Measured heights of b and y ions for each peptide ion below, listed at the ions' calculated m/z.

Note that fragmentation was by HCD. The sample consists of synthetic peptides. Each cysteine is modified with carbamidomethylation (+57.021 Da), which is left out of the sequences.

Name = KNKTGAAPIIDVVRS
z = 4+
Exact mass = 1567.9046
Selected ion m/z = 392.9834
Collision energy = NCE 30
'106.050': 93 y1+
'243.145': 18 b2+
'262.151': 72 y2+
'336.195': 138 b7++
'361.219': 443 y3+
'384.722': 798 b8++
'441.264': 379 b9++
'460.288': 439 y4+
'555.319': 33 b11++
'575.315': 1000 y5+
'600.346': 41 b6+
'671.383': 213 b7+
'688.399': 133 y6+
'881.520': 53 b9+

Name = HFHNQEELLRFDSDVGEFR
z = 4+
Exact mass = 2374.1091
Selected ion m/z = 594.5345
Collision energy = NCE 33
'175.119': 130 y1+
'211.600': 81 b3++
'254.629': 34 y4++
'268.622': 294 b4++
'285.135': 392 b2+
'304.164': 11 y5++
'322.187': 646 y2+
'332.651': 475 b5++
'397.172': 299 b6++
'422.194': 197 b3+
'435.555': 9 b10+++
'451.230': 103 y3+
'461.694': 191 b7++
'462.707': 29 y8++
'508.251': 1000 y4+
'518.236': 53 b8++
'522.920': 42 b12+++
'536.236': 162 b4+
'536.241': 162 y9++
'590.273': 251 b14+++
'607.320': 485 y5+
'614.291': 103 y10++
'652.828': 10 b10++
'664.295': 59 b5+
'670.833': 316 y11++
'697.668': 39 y17+++
'722.347': 76 y6+
'727.375': 497 y12++
'734.340': 83 b18+++
'746.691': 34 y18+++
'783.876': 109 b12++
'791.897': 642 y13++
'809.379': 207 y7+
'827.392': 24 b13++
'856.418': 540 y14++
'884.906': 365 b14++
'920.447': 122 y15++
'922.380': 33 b7+
'924.406': 52 y8+
'962.950': 26 b16++
'977.469': 120 y16++
'1035.464': 9 b8+
'1071.474': 75 y9+

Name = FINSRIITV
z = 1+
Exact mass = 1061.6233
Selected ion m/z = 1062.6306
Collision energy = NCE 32
'219.134': 46 y2+
'261.160': 185 b2+
'375.203': 309 b3+
'462.235': 121 b4+
'601.403': 78 y5+
'618.336': 1000 b5+
'688.435': 163 y6+
'731.420': 267 b6+
'802.478': 131 y7+
'844.504': 237 b7+
'915.562': 34 y8+
'945.552': 334 b8+

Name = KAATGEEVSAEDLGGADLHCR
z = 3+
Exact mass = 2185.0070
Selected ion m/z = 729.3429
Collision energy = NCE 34
'175.119': 248 y1+
'200.139': 30 b2+
'236.608': 80 y3++
'271.176': 64 b3+
'293.150': 49 y4++
'335.150': 198 y2+
'350.663': 42 y5++
'372.224': 46 b4+
'386.182': 43 y6++
'414.693': 106 y7++
'437.219': 40 b9++
'443.203': 223 y8++
'472.209': 238 y3+
'499.745': 100 y9++
'557.259': 36 y10++
'558.288': 98 b6+
'585.293': 366 y4+
'594.773': 35 b12++
'687.331': 279 b7+
'700.320': 187 y5+
'708.336': 31 b15++
'771.357': 94 y6+
'786.399': 286 b8+
'828.378': 336 y7+
'873.431': 122 b9+
'885.400': 1000 y8+
'907.902': 31 y17++
'926.440': 71 b19++
'944.468': 129 b10+
'958.426': 43 y18++
'998.484': 149 y9+
'1073.511': 56 b11+
'1113.511': 143 y10+
'1188.538': 229 b12+
'1242.553': 45 y11+
'1400.622': 59 y13+

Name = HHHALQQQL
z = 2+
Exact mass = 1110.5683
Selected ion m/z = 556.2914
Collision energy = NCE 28
'260.160': 312 y2+
'275.125': 417 b2+
'426.715': 514 b7++
'490.744': 1000 b8++
'596.305': 474 b5+
'724.364': 457 b6+
'852.422': 729 b7+

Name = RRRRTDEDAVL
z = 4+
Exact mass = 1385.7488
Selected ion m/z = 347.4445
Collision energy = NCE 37
'132.102': 1000 y1+
'281.167': 340 b6+++
'324.181': 315 b7+++
'362.523': 762 b8+++
'363.733': 92 b5++
'421.247': 125 b6++
'485.768': 177 b7++
'543.282': 221 b8++

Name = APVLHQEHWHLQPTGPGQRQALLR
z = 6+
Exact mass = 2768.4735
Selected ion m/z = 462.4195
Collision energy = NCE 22
'169.097': 50 b2+
'175.119': 46 y1+
'201.147': 8 y3++
'268.166': 20 b3+
'288.203': 258 y2+
'323.687': 7 b6++
'346.877': 805 y9+++
'365.884': 89 y10+++
'378.746': 51 y6++
'401.287': 81 y3+
'412.540': 13 b10+++
'431.918': 94 y12+++
'442.775': 225 y7++
'450.235': 13 b11+++
'456.738': 58 b8++
'471.286': 1000 y8++
'492.921': 589 b12+++
'519.812': 729 y9++
'525.272': 28 b13+++
'548.323': 900 y10++
'558.955': 81 b14+++
'577.962': 204 b15+++
'598.847': 52 y11++
'618.307': 45 b10++
'647.373': 92 y12++
'674.849': 62 b11++
'738.878': 262 b12++
'766.726': 15 b20+++
'866.439': 14 b15++